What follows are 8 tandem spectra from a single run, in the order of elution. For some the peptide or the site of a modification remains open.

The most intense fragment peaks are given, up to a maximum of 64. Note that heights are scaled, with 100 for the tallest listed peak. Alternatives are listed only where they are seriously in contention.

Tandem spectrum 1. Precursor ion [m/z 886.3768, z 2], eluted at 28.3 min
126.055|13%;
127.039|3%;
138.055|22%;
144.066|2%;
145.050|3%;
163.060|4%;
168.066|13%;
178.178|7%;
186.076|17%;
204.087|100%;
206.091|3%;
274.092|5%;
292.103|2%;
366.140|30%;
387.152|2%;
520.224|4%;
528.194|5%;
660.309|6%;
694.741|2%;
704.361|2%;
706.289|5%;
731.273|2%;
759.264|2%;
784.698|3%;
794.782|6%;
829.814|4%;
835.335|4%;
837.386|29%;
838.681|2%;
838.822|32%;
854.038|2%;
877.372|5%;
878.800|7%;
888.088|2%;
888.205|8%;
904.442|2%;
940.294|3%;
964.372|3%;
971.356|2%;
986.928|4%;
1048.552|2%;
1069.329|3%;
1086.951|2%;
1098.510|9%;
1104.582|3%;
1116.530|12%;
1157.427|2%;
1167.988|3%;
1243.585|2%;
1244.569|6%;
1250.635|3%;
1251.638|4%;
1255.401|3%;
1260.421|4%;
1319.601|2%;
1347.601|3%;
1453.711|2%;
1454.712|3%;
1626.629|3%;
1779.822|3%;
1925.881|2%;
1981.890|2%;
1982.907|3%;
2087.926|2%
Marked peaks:
704.361 y8
904.442 y10
1347.601 y15
1626.629 y17-NH3
837.386 p-H3PO4²⁺
877.372 p-H2O²⁺
Proposed sequence: KES[+79.9663]GEGAEAEGATAEGAK
Confidence: 0.45
Runners-up: none in contention

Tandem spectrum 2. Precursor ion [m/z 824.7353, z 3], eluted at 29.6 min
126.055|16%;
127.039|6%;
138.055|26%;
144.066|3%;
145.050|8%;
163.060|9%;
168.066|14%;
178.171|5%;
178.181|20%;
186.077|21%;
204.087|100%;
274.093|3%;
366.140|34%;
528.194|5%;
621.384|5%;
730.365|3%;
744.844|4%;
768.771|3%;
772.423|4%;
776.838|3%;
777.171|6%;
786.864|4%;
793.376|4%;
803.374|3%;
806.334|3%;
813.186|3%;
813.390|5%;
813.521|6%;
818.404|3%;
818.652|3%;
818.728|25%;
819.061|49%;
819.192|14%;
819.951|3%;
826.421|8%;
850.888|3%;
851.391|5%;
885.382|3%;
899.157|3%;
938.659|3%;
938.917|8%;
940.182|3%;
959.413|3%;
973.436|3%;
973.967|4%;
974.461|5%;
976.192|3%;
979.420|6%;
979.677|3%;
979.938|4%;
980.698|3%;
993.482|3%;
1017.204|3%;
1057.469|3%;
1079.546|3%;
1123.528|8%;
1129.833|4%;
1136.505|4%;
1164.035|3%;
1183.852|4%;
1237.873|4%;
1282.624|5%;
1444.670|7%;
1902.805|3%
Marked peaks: -
Proposed sequence: not identified

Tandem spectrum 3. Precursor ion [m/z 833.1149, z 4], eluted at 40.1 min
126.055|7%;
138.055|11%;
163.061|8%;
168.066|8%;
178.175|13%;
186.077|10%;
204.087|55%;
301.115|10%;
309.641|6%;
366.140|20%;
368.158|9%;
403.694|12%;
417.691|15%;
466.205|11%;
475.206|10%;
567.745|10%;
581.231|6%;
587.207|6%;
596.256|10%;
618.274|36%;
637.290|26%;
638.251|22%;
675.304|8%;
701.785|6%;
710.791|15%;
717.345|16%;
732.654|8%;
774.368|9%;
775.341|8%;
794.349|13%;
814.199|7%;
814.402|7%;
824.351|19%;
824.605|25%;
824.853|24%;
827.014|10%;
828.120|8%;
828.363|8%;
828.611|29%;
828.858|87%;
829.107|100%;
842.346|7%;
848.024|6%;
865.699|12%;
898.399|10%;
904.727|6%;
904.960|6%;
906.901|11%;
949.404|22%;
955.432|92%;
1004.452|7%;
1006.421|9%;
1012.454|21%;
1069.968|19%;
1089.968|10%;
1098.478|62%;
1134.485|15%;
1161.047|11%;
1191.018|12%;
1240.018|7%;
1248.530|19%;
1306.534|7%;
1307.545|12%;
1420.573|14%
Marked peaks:
618.274 y6
309.641 y6²⁺
717.345 y7
1004.452 y10
906.901 y19²⁺
955.432 y20²⁺
637.290 y20³⁺
1012.454 y21²⁺
675.304 y21³⁺
1069.968 y22²⁺
1098.478 y23²⁺
732.654 y23³⁺
775.341 y24³⁺
1191.018 y25²⁺
794.349 y25³⁺
1248.530 y26²⁺
466.205 b4
581.231 b5
638.251 b6
368.158 b7²⁺
417.691 b8²⁺
949.404 b9
475.206 b9²⁺
1006.421 b10
1134.485 b11
567.745 b11²⁺
596.256 b12²⁺
1306.534 b13
1420.573 b14
710.791 b14²⁺
848.024 b26³⁺
904.727 b28³⁺
898.399 y19-NH3²⁺
1089.968 y23-NH3²⁺
1240.018 y26-NH3²⁺
701.785 b14-H2O²⁺
828.611 p-H2O⁴⁺
828.858 p-NH3⁴⁺
301.115 int. QN[+0.9840]G
829.107 p-NH3⁴⁺ 13C
Proposed sequence: HAEQN[+0.9840]GPVDGQGDNPGSQAAEHGADTAVPSDGDK
Confidence: 0.85
Runners-up: none in contention
PTMs: deamidation on N5; Order not shown by the fragments: H1-Q4, G16-A24, D25-T26, P29-K34

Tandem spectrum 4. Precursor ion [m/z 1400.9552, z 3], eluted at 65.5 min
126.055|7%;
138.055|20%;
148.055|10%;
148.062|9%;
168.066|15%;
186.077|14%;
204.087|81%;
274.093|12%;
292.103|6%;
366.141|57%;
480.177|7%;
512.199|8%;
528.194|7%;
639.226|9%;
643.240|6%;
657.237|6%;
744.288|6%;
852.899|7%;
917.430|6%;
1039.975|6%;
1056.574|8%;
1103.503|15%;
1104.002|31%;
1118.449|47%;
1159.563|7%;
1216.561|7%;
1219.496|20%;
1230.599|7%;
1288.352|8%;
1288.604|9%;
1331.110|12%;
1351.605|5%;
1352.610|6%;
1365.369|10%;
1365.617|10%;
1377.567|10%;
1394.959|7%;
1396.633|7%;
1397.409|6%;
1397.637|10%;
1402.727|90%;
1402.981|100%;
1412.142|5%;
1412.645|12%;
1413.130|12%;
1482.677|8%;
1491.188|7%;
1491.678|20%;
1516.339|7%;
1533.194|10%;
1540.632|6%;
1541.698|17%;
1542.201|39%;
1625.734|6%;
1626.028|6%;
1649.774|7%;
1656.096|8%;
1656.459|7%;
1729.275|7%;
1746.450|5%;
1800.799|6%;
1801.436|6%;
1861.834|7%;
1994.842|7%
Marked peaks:
480.177 y4
643.240 y5
744.288 y6
1118.449 y9
1219.496 y10
1377.567 y12
1540.632 y13
1994.842 y17
1159.563 b11
1230.599 b12
852.899 b17²⁺
1103.503 b22²⁺
1412.142 b27²⁺
1491.188 b29²⁺
1541.698 b30²⁺
1533.194 b30-NH3²⁺
1104.002 b22²⁺ 13C
1412.645 b27²⁺ 13C
1491.678 b29²⁺ 13C
1542.201 b30²⁺ 13C
Proposed sequence: NPHVQQAAQNAAM[+15.9949]GAAQGAMNQPQTQYSATPNYTYSNEM at M+1
Confidence: 0.40
Runners-up: NPHVQQAAQNAAM[+15.9949]GAAQGAMNQPQ[+0.9840]TQYSATPNYTYSNEM [0.15]; NPHVQQAAQNAAM[+15.9949]GAAQGAMN[+0.9840]QPQTQYSATPNYTYSNEM [0.10]; NPHVQQAAQNAAM[+15.9949]GAAQGAMNQ[+0.9840]PQTQYSATPNYTYSNEM [0.10]

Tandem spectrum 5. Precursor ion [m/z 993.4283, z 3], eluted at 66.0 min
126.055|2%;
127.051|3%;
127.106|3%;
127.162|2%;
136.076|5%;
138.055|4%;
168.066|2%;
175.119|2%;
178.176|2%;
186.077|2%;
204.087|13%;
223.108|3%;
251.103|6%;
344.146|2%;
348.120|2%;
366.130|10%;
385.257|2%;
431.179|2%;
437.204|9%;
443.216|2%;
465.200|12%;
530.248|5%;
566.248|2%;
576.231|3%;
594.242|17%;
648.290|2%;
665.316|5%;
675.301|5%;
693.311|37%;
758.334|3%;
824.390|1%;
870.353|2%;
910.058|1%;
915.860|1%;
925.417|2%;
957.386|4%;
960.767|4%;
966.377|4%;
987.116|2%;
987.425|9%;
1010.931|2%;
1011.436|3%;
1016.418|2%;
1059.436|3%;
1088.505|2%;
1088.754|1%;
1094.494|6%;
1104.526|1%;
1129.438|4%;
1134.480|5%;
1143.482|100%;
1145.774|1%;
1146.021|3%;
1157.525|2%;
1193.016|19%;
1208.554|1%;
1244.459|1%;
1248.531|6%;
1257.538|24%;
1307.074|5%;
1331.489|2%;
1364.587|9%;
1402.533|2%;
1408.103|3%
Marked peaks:
175.119 y1
385.257 y3
870.353 y7
957.386 y8
1129.438 y10
1244.459 y11
1331.489 y12
1402.533 y13
915.860 y17²⁺
1059.436 y20²⁺
1143.482 y22²⁺
1193.016 y23²⁺
1257.538 y24²⁺
1307.074 y25²⁺
1364.587 y26²⁺
910.058 y26³⁺
1408.103 y27²⁺
251.103 b2
366.130 b3
465.200 b4
594.242 b5
693.311 b6
824.390 b16²⁺
925.417 b18²⁺
1011.436 b20²⁺
1094.494 y22-H3PO4²⁺
1134.480 y22-H2O²⁺
1208.554 y24-H3PO4²⁺
348.120 b3-H2O
576.231 b5-H2O
675.301 b6-H2O
1248.531 b25-H3PO4²⁺
223.108 a2
437.204 a4
566.248 a5
665.316 a6
960.767 p-H3PO4³⁺
987.425 p-H2O³⁺
344.146 int. DVE
431.179 int. SDVE
443.216 int. DVEV
136.076 Y immonium
Proposed sequence: YSDVEVPASVTGHSFASDGDSGTC[+57.0215]S[+79.9663]PLR
Confidence: 0.85
Runners-up: YSDVEVPASVTGHSFASDGDSGT[+79.9663]C[+57.0215]SPLR [0.10]
Positional isomers that this scan does not fully resolve.
PTMs: carbamidomethylation on C24 and phosphorylation on S25; Order not shown by the fragments: P7-A8, S9-T11, G12-F15, G19-D20, G22-S25, P26-L27

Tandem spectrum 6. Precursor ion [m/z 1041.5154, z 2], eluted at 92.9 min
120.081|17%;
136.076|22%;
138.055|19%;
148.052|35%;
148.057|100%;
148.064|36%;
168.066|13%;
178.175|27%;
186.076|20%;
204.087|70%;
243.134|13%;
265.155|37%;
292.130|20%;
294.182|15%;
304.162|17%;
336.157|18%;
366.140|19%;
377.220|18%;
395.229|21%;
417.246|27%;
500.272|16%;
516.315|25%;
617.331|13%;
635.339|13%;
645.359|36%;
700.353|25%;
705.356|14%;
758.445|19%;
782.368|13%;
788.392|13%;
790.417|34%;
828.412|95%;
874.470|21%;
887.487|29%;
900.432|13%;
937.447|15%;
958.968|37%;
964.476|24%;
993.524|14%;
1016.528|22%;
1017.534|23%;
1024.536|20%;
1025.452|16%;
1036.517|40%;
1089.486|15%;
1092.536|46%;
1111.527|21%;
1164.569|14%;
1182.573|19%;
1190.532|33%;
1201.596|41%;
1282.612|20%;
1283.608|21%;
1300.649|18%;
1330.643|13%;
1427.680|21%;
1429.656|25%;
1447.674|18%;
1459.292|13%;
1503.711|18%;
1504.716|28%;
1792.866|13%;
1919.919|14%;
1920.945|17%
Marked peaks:
265.155 y2
782.368 y7
1089.486 y10
1190.532 y11
1447.674 y14
635.339 b6
993.524 b10
1300.649 b13
1429.656 y14-H2O
617.331 b6-H2O
874.470 b9-H2O
120.081 F immonium
136.076 Y immonium
Proposed sequence: LSFTSVGSITSGYSQSSQVF
Confidence: 0.90
Runners-up: none in contention
PTMs: none; Peptide ends: one end was not made by the enzyme; Order not shown by the fragments: L1-V6, G7-I9, S11-Y13, S14-Q18, V19-F20

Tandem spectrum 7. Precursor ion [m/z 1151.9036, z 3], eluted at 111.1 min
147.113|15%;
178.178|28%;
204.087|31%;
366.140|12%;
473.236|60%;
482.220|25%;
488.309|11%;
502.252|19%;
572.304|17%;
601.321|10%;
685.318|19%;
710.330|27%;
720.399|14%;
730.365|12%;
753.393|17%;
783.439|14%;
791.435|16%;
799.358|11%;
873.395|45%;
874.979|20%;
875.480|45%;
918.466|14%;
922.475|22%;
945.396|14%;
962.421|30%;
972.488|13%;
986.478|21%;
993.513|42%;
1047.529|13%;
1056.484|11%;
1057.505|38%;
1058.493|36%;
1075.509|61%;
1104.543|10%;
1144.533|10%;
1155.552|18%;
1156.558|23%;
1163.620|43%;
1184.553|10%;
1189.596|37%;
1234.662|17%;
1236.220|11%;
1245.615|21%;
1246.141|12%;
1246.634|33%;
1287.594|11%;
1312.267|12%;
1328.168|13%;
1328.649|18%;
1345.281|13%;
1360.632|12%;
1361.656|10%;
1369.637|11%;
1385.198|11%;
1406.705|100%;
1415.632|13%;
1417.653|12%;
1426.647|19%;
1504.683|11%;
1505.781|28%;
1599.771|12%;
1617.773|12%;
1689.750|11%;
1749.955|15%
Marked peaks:
147.113 y1
488.309 y4
720.399 y6
791.435 y7
922.475 y8
993.513 y9
1163.620 y11
1234.662 y12
1406.705 y14
1505.781 y15
753.393 y15²⁺
918.466 y18²⁺
1104.543 y22²⁺
1189.596 y24²⁺
1246.141 y25²⁺
685.318 b7
799.358 b8
962.421 b9
1075.509 b10
1245.615 b12
1360.632 b13
1417.653 b14
1504.683 b15
1617.773 b16
945.396 b9-NH3
1057.505 b10-H2O
1599.771 b16-H2O
1246.634 y25²⁺ 13C
Proposed sequence: EAANADINYIGLDGSIGC[+57.0215]LVN[+0.9840]GAGLAMATMDIIK at M+1
Confidence: 0.90
Runners-up: none in contention
PTMs: carbamidomethylation on C18 and deamidation on N21; Order not shown by the fragments: E1-I7, G11-L12, G17-L19, N21-G22, G24-L25, T29-M30, D31-I33

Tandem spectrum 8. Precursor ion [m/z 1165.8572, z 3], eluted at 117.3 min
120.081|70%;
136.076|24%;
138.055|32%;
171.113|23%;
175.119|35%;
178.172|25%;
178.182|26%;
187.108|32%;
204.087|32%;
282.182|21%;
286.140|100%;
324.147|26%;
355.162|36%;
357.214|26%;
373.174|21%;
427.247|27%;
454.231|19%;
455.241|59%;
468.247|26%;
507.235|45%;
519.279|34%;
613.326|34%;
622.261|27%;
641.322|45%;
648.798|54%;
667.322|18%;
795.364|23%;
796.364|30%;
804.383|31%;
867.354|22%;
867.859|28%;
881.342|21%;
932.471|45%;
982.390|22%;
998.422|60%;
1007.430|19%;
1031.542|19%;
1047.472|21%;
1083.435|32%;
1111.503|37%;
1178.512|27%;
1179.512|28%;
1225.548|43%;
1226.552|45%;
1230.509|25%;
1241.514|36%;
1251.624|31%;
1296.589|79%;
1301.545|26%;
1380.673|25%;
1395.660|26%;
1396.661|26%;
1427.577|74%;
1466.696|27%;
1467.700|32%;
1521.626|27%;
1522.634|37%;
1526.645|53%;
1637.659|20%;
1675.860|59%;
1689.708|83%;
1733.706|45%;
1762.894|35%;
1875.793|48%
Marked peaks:
175.119 y1
1047.472 y9
1178.512 y10
1733.706 y15-H2O
867.354 y15-H2O²⁺
867.859 y15-NH3²⁺
120.081 F immonium
136.076 Y immonium
1179.512 y10 13C
Proposed sequence: EFIFSELLANLYSC[+57.0215]GDQ[+0.9840]N[+0.9840]TLMEESAEQAQR
Confidence: 0.10
Runners-up: EFIFSELLAN[+0.9840]LYSC[+57.0215]GDQ[+0.9840]NTLMEESAEQAQR [0.10]; EFIFSELLAN[+0.9840]LYSC[+57.0215]GDQNTLMEESAEQAQR at M+1 [0.05]; EFIFSELLAN[+0.9840]LYSC[+57.0215]GDQN[+0.9840]TLMEESAEQAQR [0.05]

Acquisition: The study develops StrucGP, an algorithm for interpreting site-specific N-glycan structures on intact glycopeptides from tandem mass spectra. Intact glycopeptides from mouse brain, Drosophila cells and a mixture of four standard glycoproteins were analysed, using different combinations of desalting and enrichment columns and exoglycosidase digestions (sialidase, fucosidase, hexosaminidase, galactosidase) to validate the structure assignments. Conditions of this sample: organism: Mus musculus; material: brain; treatment: untreated; extract: MAX glycopeptide enrichment. Digestion enzyme: trypsin. The peptide ions were fragmented by HCD; the mass spectrometer was Orbitrap Fusion Lumos.